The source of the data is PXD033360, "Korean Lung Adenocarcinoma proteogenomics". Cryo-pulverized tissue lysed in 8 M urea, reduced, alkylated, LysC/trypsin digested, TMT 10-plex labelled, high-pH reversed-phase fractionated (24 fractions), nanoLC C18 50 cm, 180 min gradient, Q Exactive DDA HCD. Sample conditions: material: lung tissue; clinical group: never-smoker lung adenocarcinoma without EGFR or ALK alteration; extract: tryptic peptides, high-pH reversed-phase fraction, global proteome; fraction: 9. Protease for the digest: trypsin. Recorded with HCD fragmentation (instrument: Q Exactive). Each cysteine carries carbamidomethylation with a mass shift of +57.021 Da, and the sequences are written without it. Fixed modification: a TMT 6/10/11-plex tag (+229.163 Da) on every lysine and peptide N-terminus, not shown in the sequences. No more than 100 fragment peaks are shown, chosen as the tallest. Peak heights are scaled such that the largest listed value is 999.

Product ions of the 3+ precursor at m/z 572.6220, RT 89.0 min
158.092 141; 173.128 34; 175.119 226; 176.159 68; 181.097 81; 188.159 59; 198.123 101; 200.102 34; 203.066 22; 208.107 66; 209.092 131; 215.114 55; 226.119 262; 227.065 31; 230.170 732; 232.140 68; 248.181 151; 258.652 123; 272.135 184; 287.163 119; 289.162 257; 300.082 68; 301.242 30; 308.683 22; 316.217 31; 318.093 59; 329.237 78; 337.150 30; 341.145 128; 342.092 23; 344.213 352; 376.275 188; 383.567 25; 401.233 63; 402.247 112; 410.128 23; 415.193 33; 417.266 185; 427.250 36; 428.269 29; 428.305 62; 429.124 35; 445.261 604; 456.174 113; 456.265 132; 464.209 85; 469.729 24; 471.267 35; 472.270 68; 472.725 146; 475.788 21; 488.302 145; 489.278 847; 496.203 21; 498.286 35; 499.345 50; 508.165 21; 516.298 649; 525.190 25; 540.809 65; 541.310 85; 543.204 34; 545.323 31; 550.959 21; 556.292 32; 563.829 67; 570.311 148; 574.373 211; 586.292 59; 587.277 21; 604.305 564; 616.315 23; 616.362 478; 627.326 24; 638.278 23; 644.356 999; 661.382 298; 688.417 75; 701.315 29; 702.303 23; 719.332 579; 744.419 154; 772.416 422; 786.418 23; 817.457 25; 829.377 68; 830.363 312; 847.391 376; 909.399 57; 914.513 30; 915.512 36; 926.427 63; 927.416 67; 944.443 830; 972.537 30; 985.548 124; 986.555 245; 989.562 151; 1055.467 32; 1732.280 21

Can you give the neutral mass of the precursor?
From (m/z − 1.00728) × 3 we get 1714.844 Da.

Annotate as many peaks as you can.
175.119 y1, 232.140 y2, 289.162 y3, 402.247 y4, 489.278 y5, 604.305 y6, 719.332 y7, 847.391 y8, 944.443 y9, 472.725 y9 2+, 344.213 b1, 445.261 b2, 516.298 b3, 644.356 b5, 772.416 b6, 158.092 y1-NH3, 215.114 y2-NH3, 272.135 y3-NH3, 471.267 y5-H2O, 586.292 y6-H2O, 587.277 y6-NH3, 701.315 y7-H2O, 702.303 y7-NH3, 829.377 y8-H2O, 830.363 y8-NH3, 415.193 y8-H2O 2+, 926.427 y9-H2O, 927.416 y9-NH3, 464.209 y9-NH3 2+, 1055.467 y10-NH3, 427.250 b2-H2O, 498.286 b3-H2O, 556.292 b4-NH3, 627.326 b5-NH3, 316.217 a1, 417.266 a2, 488.302 a3, 616.362 a5, 744.419 a6, 198.123 int(QP-CO), 200.102 int(AQ), 203.066 int(DS), 226.119 int(QP), 300.082 int(DDS-H2O), 318.093 int(DDS), 341.145 int(PQD), 456.174 int(PQDD), 543.204 int(PQDDS), 230.170 tag ion

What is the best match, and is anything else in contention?
NTAGAQPQDDSIGGR (confident)

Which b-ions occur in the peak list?
b1, b2, b3, b5 and b6.